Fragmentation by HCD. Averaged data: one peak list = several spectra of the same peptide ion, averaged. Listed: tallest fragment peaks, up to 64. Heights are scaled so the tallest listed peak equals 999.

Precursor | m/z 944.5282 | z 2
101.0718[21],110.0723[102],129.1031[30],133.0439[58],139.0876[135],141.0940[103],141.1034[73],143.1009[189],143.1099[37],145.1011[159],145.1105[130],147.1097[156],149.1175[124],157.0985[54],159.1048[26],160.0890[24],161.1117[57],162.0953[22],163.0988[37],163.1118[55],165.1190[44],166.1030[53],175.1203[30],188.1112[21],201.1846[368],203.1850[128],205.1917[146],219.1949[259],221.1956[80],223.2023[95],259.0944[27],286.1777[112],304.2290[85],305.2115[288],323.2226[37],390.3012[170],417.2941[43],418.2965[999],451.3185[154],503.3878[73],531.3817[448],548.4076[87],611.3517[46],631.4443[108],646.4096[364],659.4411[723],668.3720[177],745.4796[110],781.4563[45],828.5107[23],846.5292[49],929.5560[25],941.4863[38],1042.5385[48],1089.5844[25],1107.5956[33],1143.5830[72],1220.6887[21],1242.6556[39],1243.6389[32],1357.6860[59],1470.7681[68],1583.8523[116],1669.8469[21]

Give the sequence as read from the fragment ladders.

The precursor has m/z 944.5282 and charge 2+, which gives a neutral mass of 1887.042 Da.

Start at 19.018 (water plus a proton) and follow the y series from the C-terminus:
y1 451.3185: +432.3007 = K(+304.21)
y? 611.3517: +160.0332 = a gap that may be C + G (this step gives no order)
y? 668.3720: +57.0203 = G
y? 781.4563: +113.0843 = L/I
y? 941.4863: +160.0300 = a gap that may be C + G (this step gives no order)
y? 1042.5385: +101.0522 = T
y? 1143.5830: +101.0445 = T
y? 1242.6556: +99.0726 = V
y? 1357.6860: +115.0304 = D
y? 1470.7681: +113.0821 = L/I
Whole peptide (MH+) minus the last y ion: 417.28 = L/I with the terminal +304.21

Series: b; read from: N-terminus; start: a proton (1.007):
b1 418.2965: +417.2892 = L/I with the terminal +304.21
b2 531.3817: +113.0852 = L/I
b3 646.4096: +115.0279 = D
b4 745.4796: +99.0700 = V
b5 846.5292: +101.0496 = T
b7 1107.5956: +261.0664 = a gap that may be M(+15.99) + N (this step gives no order)
b8 1220.6887: +113.0931 = L/I
What is left from the last b ion to MH+ less water: 649.35 = a gap (residues unknown)

Putting the steps together: [iTRAQ8plex]-LLDVTT{160.0300}LG{160.0332}K[iTRAQ8plex]. This is not a full sequence. L stands for leucine or isoleucine, which have the same mass.

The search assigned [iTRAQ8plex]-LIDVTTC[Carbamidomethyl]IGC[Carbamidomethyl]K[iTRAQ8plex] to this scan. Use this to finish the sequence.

160.0300 Da is C[Carbamidomethyl], whose residues add up to 160.031.
160.0332 Da is C[Carbamidomethyl], whose residues add up to 160.031.
The whole peptide comes to 1887.042 Da, against 1887.042 measured.

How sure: very high, 99%
Matched peaks: immonium C(cam) at 133.0439; cleaved tag at 305.2115; a1 at 390.3012; b1 at 418.2965; y1 at 451.3185; a2 at 503.3878; b2 at 531.3817; y2 at 611.3517; b3 at 646.4096; y3 at 668.3720; b4 at 745.4796; y4 at 781.4563; b5-H2O at 828.5107; b5 at 846.5292; b6-H2O at 929.5560; y5 at 941.4863; y6 at 1042.5385; b7-H2O at 1089.5844; b7 at 1107.5956; y7 at 1143.5830; b8 at 1220.6887; y8 at 1242.6556; y8 isotope at 1243.6389; y9 at 1357.6860; y10 at 1470.7681